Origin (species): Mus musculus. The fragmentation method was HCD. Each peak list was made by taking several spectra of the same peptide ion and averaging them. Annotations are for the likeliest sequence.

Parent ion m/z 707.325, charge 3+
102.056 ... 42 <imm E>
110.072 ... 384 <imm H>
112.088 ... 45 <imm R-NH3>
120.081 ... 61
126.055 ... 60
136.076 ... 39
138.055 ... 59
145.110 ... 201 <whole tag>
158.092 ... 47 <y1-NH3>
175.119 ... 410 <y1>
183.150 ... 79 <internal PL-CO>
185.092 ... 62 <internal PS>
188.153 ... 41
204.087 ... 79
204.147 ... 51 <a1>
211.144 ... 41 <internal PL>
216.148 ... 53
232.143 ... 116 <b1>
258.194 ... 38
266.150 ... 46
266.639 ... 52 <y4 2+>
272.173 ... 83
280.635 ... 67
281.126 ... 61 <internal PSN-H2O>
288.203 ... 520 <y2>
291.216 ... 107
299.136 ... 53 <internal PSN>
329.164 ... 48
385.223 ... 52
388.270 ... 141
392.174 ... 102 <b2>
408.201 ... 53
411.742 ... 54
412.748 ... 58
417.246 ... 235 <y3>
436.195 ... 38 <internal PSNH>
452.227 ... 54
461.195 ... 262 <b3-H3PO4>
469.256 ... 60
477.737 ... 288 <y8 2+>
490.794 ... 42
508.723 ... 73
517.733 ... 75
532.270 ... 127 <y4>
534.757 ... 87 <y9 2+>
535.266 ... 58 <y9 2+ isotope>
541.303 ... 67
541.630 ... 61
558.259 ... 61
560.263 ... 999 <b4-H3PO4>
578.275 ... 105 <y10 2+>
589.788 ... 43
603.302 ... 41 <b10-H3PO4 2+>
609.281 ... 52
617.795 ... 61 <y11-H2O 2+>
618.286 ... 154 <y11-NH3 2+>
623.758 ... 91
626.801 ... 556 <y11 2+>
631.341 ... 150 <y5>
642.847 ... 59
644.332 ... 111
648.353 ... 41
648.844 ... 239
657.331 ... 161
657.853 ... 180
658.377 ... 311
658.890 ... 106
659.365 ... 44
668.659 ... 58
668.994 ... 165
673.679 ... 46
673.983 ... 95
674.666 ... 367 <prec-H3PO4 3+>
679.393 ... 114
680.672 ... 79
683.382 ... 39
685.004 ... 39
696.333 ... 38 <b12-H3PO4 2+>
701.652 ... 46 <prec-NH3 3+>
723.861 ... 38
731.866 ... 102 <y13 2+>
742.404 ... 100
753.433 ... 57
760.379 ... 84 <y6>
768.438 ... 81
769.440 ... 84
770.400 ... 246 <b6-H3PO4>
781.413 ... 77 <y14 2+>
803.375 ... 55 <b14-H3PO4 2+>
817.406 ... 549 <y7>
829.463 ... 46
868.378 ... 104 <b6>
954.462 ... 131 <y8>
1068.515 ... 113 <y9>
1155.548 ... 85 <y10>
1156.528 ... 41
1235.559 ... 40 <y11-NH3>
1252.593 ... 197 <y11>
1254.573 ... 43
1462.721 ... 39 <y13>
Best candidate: [+144.1021]-SC[+57.0215]S[+79.9663]VPLPSNHGEVDELR (firm, 98%)
Modified residues: an iTRAQ 4-plex tag on the N-terminus, carbamidomethylation on C2 and phosphorylation on S3
Elemental formula: C82[13C]3H139N25[15N]O33PS
Calculated monoisotopic mass: 2118.9527 Da
Explained intensity: 65%
Source protein: Patatin-like phospholipase domain-containing protein 7 (Pnpla7, A2AJ88)
Position in protein: 377-393
Organism: Mus musculus